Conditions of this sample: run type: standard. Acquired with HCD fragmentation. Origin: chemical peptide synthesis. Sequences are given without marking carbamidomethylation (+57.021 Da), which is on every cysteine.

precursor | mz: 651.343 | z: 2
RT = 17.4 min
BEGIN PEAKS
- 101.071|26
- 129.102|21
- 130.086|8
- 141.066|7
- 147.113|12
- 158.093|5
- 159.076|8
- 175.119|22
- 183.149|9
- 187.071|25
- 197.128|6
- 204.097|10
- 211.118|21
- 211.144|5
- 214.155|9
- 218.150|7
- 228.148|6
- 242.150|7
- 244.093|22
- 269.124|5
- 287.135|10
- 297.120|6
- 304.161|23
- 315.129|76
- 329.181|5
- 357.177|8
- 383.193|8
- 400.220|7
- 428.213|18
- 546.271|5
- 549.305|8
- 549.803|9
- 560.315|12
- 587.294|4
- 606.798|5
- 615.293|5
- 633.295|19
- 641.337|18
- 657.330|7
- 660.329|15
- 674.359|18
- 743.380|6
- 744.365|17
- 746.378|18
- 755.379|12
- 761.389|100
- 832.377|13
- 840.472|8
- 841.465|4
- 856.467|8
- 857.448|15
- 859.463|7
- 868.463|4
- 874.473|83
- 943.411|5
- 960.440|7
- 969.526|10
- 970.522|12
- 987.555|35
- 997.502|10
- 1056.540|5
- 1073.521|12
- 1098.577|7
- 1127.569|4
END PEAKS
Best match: ADQLLSNGREAK (0.99)
Elemental formula: C53H92N18O20
Order taken from the database: A1-D2, G8-E10
Identified fragments:
BEGIN PEAKS
- 101.071|26 (imm Q)
- 129.102|21 (y1-18)
- 130.086|8 (y1-17)
- 141.066|7 (unassigned)
- 147.113|12 (y1)
- 158.093|5 (unassigned)
- 159.076|8 (a2)
- 175.119|22 (unassigned)
- 183.149|9 (unassigned)
- 187.071|25 (b2)
- 197.128|6 (unassigned)
- 204.097|10 (unassigned)
- 211.118|21 (unassigned)
- 211.144|5 (unassigned)
- 214.155|9 (internal QL-28)
- 218.150|7 (y2)
- 228.148|6 (unassigned)
- 242.150|7 (internal QL)
- 244.093|22 (internal DQ)
- 269.124|5 (unassigned)
- 287.135|10 (a3)
- 297.120|6 (b3-18)
- 304.161|23 (unassigned)
- 315.129|76 (b3)
- 329.181|5 (y3-18)
- 357.177|8 (internal DQL)
- 383.193|8 (unassigned)
- 400.220|7 (a4)
- 428.213|18 (b4)
- 546.271|5 (unassigned)
- 549.305|8 (y10-18(2+))
- 549.803|9 (y10-17(2+))
- 560.315|12 (y5)
- 587.294|4 (unassigned)
- 606.798|5 (unassigned)
- 615.293|5 (unassigned)
- 633.295|19 (unassigned)
- 641.337|18 (unassigned)
- 657.330|7 (y6-17)
- 660.329|15 (unassigned)
- 674.359|18 (y6)
- 743.380|6 (y7-18)
- 744.365|17 (y7-17)
- 746.378|18 (unassigned)
- 755.379|12 (unassigned)
- 761.389|100 (y7)
- 832.377|13 (unassigned)
- 840.472|8 (unassigned)
- 841.465|4 (unassigned)
- 856.467|8 (y8-18)
- 857.448|15 (y8-17)
- 859.463|7 (unassigned)
- 868.463|4 (unassigned)
- 874.473|83 (y8)
- 943.411|5 (unassigned)
- 960.440|7 (unassigned)
- 969.526|10 (unassigned)
- 970.522|12 (y9-17)
- 987.555|35 (y9)
- 997.502|10 (unassigned)
- 1056.540|5 (unassigned)
- 1073.521|12 (unassigned)
- 1098.577|7 (unassigned)
- 1127.569|4 (unassigned)
END PEAKS